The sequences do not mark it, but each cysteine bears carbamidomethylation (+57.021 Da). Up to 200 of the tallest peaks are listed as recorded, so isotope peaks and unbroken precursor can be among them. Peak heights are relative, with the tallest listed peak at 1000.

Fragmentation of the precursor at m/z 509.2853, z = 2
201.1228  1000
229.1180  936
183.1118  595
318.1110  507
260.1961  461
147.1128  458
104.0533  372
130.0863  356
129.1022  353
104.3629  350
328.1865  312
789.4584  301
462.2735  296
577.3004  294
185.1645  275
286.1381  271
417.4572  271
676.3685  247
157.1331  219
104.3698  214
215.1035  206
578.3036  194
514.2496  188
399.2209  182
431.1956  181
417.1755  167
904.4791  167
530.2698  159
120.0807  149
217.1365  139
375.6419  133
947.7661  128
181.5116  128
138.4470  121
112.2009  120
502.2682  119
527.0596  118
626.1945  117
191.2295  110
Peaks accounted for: 147.1128 is y1 | 260.1961 is y2 | 462.2735 is y4 | 577.3004 is y5 | 676.3685 is y6 | 789.4584 is y7 | 904.4791 is y8 | 229.1180 is b2 | 129.1022 is y1-H2O | 130.0863 is y1-NH3 | 201.1228 is a2 | 215.1035 is internal VD | 286.1381 is internal VDA | 318.1110 is internal DAM | 328.1865 is internal DLV | 399.2209 is internal LVDA | 431.1956 is internal DAMI | 104.0533 is M immonium | 578.3036 is y5 isotope
Call: LDLVDAMIK - 0.99
PTMs: none
Formula: C45H80N10O14S
Calculated mass: 1016.5576 Da
Mass error: -1.5 ppm
Explained intensity: 65%
Protein: Dihydroxy-acid dehydratase 1 (ilvD1, Q7WQA2)
Measured neutral mass: 1016.556 Da
Residues whose order the peaks leave open: A6-M7

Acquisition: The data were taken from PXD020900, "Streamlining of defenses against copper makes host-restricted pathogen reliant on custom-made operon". The sample was taken from Bordetella bronchiseptica. Experimental condition: material: cells; medium: Stainer-Scholte medium. Digestion of the proteins employed trypsin. MS/MS acquired on Q Exactive.